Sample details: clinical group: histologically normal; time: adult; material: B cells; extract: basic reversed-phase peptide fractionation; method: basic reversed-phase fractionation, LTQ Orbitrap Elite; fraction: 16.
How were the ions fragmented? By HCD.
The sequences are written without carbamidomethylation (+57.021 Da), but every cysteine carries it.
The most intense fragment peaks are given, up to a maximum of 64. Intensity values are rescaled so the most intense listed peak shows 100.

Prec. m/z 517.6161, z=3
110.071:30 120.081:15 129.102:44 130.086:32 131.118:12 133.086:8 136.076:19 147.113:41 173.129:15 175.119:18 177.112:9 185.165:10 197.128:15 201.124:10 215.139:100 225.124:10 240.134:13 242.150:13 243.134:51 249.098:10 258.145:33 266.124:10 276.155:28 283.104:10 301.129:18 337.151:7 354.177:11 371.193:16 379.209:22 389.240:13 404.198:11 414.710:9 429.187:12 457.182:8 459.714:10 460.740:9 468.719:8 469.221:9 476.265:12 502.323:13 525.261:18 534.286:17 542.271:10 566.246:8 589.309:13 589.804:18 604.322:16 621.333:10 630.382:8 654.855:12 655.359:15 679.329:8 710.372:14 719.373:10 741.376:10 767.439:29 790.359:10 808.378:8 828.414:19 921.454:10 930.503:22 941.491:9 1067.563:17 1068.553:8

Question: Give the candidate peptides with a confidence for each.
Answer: LELQHYHQLLEK
Confidence in the match: firm
Also possible: none in contention

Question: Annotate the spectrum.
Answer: 215.139 [a2]; 243.134 [b2]; 129.102 [y1-H2O]; 147.113 [y1]; 258.145 [y2-H2O]; 130.086 [y1-NH3]; 110.071 [imm. H]; 767.439 [y6]; 276.155 [y2]; 930.503 [y7]; 379.209 [int. LQH]; 136.076 [imm. Y]; 525.261 [b8 2+]; 589.804 [y9-NH3 2+]; 301.129 [int. HY]; 534.286 [y8 2+]; 1067.563 [y8]; 371.193 [int. ELQ]; 655.359 [y10 2+ isotope]; 710.372 [y11-H2O 2+]; 242.150 [int. LQ]; 502.323 [y4]; 589.309 [y9-H2O 2+]; 389.240 [y3]; 654.855 [y10 2+]; 429.187 [int. QHY]; 921.454 [b7]; 225.124 [b2-H2O]; 266.124 [int. QH]; 542.271 [int. LQHY]; 719.373 [y11 2+]; 621.333 [b5]; 566.246 [int. QHYH]; 630.382 [y5]

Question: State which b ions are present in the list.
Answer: b2, b5, b7 and b8.

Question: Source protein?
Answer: Methionine--tRNA ligase, cytoplasmic (MARS1, P56192), residues 687 to 698.